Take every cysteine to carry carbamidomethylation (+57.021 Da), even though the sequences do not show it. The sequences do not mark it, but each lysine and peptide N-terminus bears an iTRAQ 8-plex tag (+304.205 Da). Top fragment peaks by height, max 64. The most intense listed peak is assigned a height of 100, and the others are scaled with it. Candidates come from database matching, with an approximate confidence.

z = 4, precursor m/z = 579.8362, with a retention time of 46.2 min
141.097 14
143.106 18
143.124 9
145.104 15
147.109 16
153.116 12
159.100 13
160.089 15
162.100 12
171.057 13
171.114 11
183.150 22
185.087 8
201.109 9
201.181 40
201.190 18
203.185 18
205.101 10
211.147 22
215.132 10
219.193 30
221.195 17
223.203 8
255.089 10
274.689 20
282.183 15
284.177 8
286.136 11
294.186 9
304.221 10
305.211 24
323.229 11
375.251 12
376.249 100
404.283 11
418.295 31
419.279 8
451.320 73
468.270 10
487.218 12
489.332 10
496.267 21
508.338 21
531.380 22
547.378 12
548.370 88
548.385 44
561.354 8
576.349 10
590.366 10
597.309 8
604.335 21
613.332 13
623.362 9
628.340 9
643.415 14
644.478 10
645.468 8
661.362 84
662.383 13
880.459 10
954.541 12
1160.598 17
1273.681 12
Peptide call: APMGPLTMGLPLAVDPK
Match confidence: 90%
Molecular formula: C91[13C]14H178N24[15N]2O27S2
Calculated mass: 2315.3207 Da
Precursor error: -2.1 ppm
Backbone bonds with an ion: 7 of 16
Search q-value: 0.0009
Order not shown by the fragments: P2-M3, P5-G9, P11-D15
Peak assignments:
ion	m/z
y2++	274.689
internal-PLA	282.183
tag ion	305.211
b1	376.249
y1	451.320
y2	548.370
a3	576.349
internal-PMGPLT	597.309
b3	604.335
internal-PLTMGL	613.332
b4	661.362
b7-H2O	954.541
b9	1160.598
b10	1273.681

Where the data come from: Taxonomy: Mus musculus. Cell pellets after 24 h inhibitor or DMSO treatment; tryptic digestion, iTRAQ 8-plex labelling, peptide fractionation, LC-MS/MS on TripleTOF 5600, quantification with ProteinPilot. Sample conditions: material: cultured fibroblast cells; time: 24 h treatment; medium: DMEM with 10% fetal bovine serum; mixed in run: normal NIH-3T3 and Ras-transformed NIH-3T3 cells treated with vehicle (DMSO), geldanamycin, PU-H71 or pochoxime A. Protease: trypsin. Acquisition was done on TripleTOF 5600.